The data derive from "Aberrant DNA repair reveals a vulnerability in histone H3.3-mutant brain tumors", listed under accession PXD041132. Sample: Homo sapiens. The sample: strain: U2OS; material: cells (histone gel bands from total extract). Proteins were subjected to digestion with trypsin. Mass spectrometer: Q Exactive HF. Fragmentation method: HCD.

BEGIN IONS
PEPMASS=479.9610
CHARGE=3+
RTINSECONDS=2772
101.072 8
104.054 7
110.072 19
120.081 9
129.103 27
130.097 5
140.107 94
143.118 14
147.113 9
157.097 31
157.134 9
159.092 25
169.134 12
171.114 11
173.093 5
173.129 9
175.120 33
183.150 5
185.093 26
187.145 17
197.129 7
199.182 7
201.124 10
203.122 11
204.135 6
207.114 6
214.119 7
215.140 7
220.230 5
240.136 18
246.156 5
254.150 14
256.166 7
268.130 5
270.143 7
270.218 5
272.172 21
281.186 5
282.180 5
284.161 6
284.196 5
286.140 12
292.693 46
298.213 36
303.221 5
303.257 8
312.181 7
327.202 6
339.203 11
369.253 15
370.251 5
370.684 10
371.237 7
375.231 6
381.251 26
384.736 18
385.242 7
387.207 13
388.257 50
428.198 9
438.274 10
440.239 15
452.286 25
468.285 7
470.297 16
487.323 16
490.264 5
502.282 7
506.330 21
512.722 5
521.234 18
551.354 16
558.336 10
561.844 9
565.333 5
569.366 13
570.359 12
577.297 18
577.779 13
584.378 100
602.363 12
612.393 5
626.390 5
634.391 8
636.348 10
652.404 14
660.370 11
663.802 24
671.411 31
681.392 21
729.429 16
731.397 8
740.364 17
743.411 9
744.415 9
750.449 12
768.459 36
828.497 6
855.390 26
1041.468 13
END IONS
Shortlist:
- LK[Propionyl]ATVTPSPVK[Propionyl]GK: 0.90
Modifications: propionylation on K2 and propionylation on K11 | Monoisotopic mass: 1436.8603 Da | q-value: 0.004 | Protein match: Nuclear ubiquitous casein and cyclin-dependent kinase substrate 1 (NUCKS1, Q9H1E3) | Organism: Homo sapiens | Neutral mass: 1436.861 Da | Residues whose order the peaks leave open: L1-K2
Fragment ions: y1 (147.113), y2 (204.135), y3 (388.257), y4 (487.323), y5 (584.378), y5^2 (292.693), y6 (671.411), y7 (768.459), y7^2 (384.736), b2 (298.213), b3 (369.253), b4 (470.297), b5 (569.366), y1-H2O (129.103), b2-NH3 (281.186), b4-H2O (452.286), b5-H2O (551.354), b6-H2O (652.404), b7-H2O^2 (375.231), a2 (270.218), internal TPS-H2O (268.130), internal SPV (284.161), internal TPS (286.140), internal PVK[Propionyl] (381.251), internal PVK[Propionyl]G (438.274), internal SPVK[Propionyl] (468.285), internal PSPVK[Propionyl] (565.333)